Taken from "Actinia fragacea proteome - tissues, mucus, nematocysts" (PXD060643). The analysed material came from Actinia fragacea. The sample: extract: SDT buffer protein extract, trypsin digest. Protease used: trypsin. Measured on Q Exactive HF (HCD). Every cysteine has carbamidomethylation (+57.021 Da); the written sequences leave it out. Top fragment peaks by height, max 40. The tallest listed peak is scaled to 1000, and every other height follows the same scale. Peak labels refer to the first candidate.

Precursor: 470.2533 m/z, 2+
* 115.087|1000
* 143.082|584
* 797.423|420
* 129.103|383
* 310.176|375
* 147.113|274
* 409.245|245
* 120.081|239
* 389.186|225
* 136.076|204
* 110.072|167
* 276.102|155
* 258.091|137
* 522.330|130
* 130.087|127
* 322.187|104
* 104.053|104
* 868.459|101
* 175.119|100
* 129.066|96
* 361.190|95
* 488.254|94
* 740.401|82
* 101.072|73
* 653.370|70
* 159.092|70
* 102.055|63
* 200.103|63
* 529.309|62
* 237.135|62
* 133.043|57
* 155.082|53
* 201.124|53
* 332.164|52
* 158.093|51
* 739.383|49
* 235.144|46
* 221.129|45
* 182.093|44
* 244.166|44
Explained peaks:
mz,ion
101.072,int(AG-28)
104.053,M immonium
115.087,a2
129.066,int(AG)
129.103,y1-18
130.087,y1-17
136.076,Y immonium
143.082,b2
147.113,y1
182.093,b3-18
200.103,b3
258.091,int(GSM-18)
276.102,int(GSM)
310.176,y2
332.164,int(SMI)
389.186,int(GSMI)
409.245,y3
522.330,y4
653.370,y5
740.401,y6
797.423,y7
868.459,y8
Candidate: AAGSMIVYK (confidence 99%)
Monoisotopic mass: 938.4895 Da
Bond coverage: 8 of 8
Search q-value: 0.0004
Precursor neutral mass: 938.492 Da
Order taken from the database: none